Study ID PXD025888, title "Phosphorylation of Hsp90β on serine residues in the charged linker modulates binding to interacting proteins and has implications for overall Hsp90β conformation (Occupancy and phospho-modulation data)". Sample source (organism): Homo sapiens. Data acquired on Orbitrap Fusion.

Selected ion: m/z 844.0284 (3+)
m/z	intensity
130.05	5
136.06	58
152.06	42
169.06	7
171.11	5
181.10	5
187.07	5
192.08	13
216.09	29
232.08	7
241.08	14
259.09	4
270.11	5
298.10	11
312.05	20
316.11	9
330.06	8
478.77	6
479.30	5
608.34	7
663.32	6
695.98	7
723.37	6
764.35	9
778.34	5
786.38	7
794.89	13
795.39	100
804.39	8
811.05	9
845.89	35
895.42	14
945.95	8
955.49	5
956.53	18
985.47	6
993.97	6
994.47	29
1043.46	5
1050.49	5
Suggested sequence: EGEEPTVYS[Phospho]DEEEPK[Label:13C(6)15N(2)]DESAR[Label:13C(6)15N(4)]K[Label:13C(6)15N(2)] (very strong)
Modified residues: phosphorylation on S9, a heavy SILAC label on K15, a heavy SILAC label on R20 and a heavy SILAC label on K21; Chemical formula: C82[13C]18H155N18[15N]8O47P; Monoisotopic mass: 2529.0642 Da; Mass error: -0.3 ppm; Explained intensity: 29%; Source protein: Membrane-associated progesterone receptor component 1 (PGRMC1, O00264); Observed mass: 2529.063 Da; Residues the ladder does not order: E1-G2, P5-E13, P14-K15, D16-E17, S18-K21
Interpreted peaks: 479.30 [y4], 723.37 [y6], 956.53 [y8], 478.77 [y8^2+], 1043.46 [y17^2+], 187.07 [b2], 316.11 [b3], 764.35 [y13-H3PO4^2+], 845.89 [y14-H3PO4^2+], 895.42 [y15-H3PO4^2+], 945.95 [y16-H3PO4^2+], 994.47 [y17-H3PO4^2+], 169.06 [b2-H2O], 298.10 [b3-H2O]